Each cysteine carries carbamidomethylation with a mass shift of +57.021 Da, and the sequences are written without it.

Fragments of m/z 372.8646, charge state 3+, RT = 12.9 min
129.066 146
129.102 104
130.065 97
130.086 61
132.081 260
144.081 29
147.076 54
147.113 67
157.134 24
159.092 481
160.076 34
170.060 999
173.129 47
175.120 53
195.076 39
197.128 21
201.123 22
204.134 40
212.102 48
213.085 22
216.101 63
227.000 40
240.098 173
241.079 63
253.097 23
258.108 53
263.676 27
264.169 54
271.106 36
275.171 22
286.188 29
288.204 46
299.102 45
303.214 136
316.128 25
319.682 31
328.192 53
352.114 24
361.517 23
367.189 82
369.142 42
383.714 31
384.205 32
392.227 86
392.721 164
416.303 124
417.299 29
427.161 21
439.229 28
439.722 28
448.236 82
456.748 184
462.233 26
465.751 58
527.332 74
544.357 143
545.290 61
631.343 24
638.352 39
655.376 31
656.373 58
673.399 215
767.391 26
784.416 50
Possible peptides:
- WEQEQIRK (99%)
Modifications: none | Chemical formula: C49H77N15O15 | Bonds covered: 7 of 7 | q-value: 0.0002 | Taxon: Homo sapiens
Matched peaks:
129.10 → y1-18
130.09 → y1-17
147.11 → y1
159.09 → imm(W)
240.10 → int(EQ-18)
258.11 → int(EQ)
264.17 → y4-17(2+)
286.19 → y2-17
303.21 → y2
316.13 → b2
367.19 → p-17(3+)
392.23 → y6-18(2+)
392.72 → y6-17(2+)
416.30 → y3
427.16 → b3-17
456.75 → y7-18(2+)
465.75 → y7(2+)
527.33 → y4-17
544.36 → y4
656.37 → y5-17
673.40 → y5

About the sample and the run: The sample was taken from Homo sapiens. Cleaved with trypsin. Instrument: Orbitrap Exploris 480; fragmentation: HCD.